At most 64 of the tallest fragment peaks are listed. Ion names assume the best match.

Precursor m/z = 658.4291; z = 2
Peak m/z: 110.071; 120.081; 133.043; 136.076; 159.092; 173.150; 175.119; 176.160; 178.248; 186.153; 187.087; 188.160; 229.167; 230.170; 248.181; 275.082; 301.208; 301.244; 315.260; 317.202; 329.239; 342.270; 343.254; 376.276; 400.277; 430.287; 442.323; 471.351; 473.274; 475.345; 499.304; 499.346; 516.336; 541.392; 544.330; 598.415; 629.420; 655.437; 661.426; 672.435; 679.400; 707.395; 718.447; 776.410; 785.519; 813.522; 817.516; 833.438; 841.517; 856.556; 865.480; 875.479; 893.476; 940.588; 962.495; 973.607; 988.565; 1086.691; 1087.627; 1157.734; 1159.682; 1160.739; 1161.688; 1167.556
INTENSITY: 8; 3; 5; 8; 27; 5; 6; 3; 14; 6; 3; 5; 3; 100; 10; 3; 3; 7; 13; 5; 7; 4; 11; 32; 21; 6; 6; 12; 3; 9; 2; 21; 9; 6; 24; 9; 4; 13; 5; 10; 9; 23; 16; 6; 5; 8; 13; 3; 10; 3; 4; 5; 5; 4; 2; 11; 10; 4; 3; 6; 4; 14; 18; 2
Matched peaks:
m/z 159.092: immonium W
m/z 230.170: cleaved tag
m/z 315.260: a1
m/z 343.254: b1
m/z 376.276: y1
m/z 400.277: b2
m/z 471.351: a3
m/z 475.345: y2
m/z 499.346: b3
m/z 598.415: b4
m/z 655.437: b5
m/z 661.426: y3
m/z 718.447: y4
m/z 813.522: a6
m/z 817.516: y5
m/z 841.517: b6
m/z 940.588: b7
m/z 973.607: y7
Rank 1: [TMT6plex]-IGVVGWVK[TMT6plex]
Estimated probability: 0.99
Alternatives: -
Precursor mass error: +0.5 ppm | Intensity explained: 52% | Protein: Acylphosphatase-2 (ACYP2, P14621) | Protein positions: 34-41 | Organism: Homo sapiens | Observed mass: 1314.844 Da | Residues the ladder does not order: none

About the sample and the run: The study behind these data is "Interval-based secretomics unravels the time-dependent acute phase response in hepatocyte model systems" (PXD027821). The sample analysed here came from Homo sapiens. The sample: material: secretome (cell culture supernatant). The protease here was trypsin. Acquisition instrument: Q Exactive.